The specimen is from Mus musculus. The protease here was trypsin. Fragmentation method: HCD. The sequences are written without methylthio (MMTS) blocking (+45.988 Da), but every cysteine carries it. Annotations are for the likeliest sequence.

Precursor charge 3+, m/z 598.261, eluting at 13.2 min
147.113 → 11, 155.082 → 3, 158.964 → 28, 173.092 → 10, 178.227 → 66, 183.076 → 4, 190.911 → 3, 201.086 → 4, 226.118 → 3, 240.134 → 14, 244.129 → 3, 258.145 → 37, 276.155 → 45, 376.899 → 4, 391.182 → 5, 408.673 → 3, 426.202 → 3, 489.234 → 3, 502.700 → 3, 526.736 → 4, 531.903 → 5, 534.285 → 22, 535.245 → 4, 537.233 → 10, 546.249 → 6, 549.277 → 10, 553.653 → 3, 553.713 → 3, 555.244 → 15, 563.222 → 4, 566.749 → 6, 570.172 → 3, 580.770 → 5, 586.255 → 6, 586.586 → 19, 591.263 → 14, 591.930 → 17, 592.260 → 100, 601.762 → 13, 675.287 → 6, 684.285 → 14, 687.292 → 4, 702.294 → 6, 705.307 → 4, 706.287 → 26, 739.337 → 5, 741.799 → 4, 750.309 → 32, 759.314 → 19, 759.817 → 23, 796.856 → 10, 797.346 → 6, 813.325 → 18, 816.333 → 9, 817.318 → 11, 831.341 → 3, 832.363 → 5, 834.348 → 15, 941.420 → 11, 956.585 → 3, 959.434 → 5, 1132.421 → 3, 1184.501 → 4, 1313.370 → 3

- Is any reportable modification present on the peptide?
  Yes, it carries deamidation on N13.

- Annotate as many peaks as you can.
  {"592.26": "precursor-H2O+++", "276.16": "y2", "258.15": "y2-H2O", "750.31": "b13-H2O++", "706.29": "y6", "759.82": "b13++ M+1", "759.31": "b13++", "813.33": "b7-H2O", "834.35": "y7", "555.24": "b5-H2O", "591.26": "y5", "684.29": "b6-H2O", "601.76": "b10++", "147.11": "y1", "817.32": "y7-NH3", "941.42": "b8-H2O", "796.86": "y13++", "537.23": "y9-H2O++", "173.09": "a2", "816.33": "y7-H2O", "675.29": "y11++", "546.25": "y9++", "702.29": "b6", "832.36": "y14++", "391.18": "y3", "959.43": "b8", "739.34": "y12++", "183.08": "b2-H2O", "201.09": "b2", "1184.50": "b10-H2O", "535.25": "b9-H2O++", "408.67": "y7-H2O++", "831.34": "b7", "244.13": "internal DK", "426.20": "b4-H2O"}

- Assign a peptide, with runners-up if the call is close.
  EADKEEEKQDAEN[+0.9840]EK [0.99]